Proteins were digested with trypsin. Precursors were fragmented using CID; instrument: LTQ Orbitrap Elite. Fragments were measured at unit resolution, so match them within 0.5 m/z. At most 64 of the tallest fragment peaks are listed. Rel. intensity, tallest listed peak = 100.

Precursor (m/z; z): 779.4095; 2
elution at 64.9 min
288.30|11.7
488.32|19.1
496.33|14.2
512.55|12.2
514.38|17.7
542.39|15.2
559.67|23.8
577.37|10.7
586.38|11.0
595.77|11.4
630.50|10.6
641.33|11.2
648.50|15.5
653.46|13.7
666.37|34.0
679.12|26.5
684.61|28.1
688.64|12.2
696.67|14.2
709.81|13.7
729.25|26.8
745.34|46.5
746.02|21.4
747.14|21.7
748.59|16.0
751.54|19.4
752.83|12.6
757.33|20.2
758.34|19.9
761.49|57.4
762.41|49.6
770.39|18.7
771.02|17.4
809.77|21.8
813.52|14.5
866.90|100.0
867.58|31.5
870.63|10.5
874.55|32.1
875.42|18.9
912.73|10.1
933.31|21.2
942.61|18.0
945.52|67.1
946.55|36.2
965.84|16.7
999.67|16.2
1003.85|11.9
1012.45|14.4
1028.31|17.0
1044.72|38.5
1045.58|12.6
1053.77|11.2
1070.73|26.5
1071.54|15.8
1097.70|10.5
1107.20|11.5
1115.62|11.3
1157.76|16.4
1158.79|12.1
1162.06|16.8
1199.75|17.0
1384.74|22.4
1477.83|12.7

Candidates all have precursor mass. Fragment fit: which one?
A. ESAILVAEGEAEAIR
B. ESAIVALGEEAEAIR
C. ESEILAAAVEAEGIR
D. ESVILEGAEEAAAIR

Choice A, ESAILVAEGEAEAIR. b and y ions matched in the spectrum: 16 for A, 11 for B, 1 for C and 4 for D.

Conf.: 0.99
Peak labels: 288.30 [b3 or y2], 488.32 [y4], 496.33 [b5-H2O], 514.38 [b5], 542.39 [y5-NH3], 559.67 [y5], 666.37 [b7-H2O], 684.61 [b7], 688.64 [y6], 745.34 [y7], 770.39 [parent-H2O++], 813.52 [b8], 870.63 [b9], 874.55 [y8], 875.42 [y8 isotope], 945.52 [y9], 946.55 [y9 isotope], 999.67 [b10], 1044.72 [y10], 1045.58 [y10 isotope], 1070.73 [b11], 1071.54 [b11 isotope], 1157.76 [y11], 1158.79 [y11 isotope], 1199.75 [b12]